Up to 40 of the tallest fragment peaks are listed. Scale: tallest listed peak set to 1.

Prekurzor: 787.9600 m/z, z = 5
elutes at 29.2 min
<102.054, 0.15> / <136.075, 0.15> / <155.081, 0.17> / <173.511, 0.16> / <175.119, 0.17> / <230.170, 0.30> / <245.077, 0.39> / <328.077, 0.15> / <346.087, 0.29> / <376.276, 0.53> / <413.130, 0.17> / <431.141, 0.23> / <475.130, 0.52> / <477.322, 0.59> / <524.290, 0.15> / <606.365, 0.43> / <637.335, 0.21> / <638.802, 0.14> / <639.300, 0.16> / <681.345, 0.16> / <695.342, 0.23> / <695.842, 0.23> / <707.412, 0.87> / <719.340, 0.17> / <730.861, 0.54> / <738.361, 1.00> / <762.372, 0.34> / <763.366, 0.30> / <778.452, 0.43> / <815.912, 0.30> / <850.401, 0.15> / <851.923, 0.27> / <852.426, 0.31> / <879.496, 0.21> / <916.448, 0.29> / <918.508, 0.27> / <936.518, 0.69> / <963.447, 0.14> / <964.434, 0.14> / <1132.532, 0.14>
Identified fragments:
- 730.861: b12^2
- 762.372: y7
- 852.426: b14^2 isotope
- 230.170: tag ion
- 916.448: b15^2
- 851.923: b14^2
- 695.842: b11^2 isotope
- 695.342: b11^2
- 719.340: b5
- 175.119: y1
- 639.300: b10^2 isotope
- 102.054: immonium E
- 964.434: y9
- 638.802: b10^2
Best hit: [+229.1629]-GSETDGRDQTIALEEC[+57.0215]NQEGEPGTPAN[+0.9840]SPSSTSQR 0.25; [+229.1629]-GSETDGRDQTIALEEC[+57.0215]NQEGEPGTPANSPSSTSQR as its M+1 isotope 0.25; [+229.1629]-GSETDGRDQTIALEEC[+57.0215]NQEGEPGTPANSPSSTSQ[+0.9840]R 0.20; [+229.1629]-GSETDGRDQTIALEEC[+57.0215]N[+0.9840]QEGEPGTPANSPSSTSQR 0.05
Observed mass: 3934.764 Da

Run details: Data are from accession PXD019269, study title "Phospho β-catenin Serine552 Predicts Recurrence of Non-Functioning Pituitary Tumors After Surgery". Derived from Homo sapiens. The sample: material: pituitary tumour tissue; clinical group: non-functioning pituitary tumour; extract: TiO2 phosphopeptide enrichment; tmt channels: non-invasive/non-recurrent (126), invasive (127, 129), recurrent (130); fraction: bRPLC fraction 10. Enzyme used for proteolysis: trypsin. Spectra were recorded on LTQ Orbitrap using HCD fragmentation.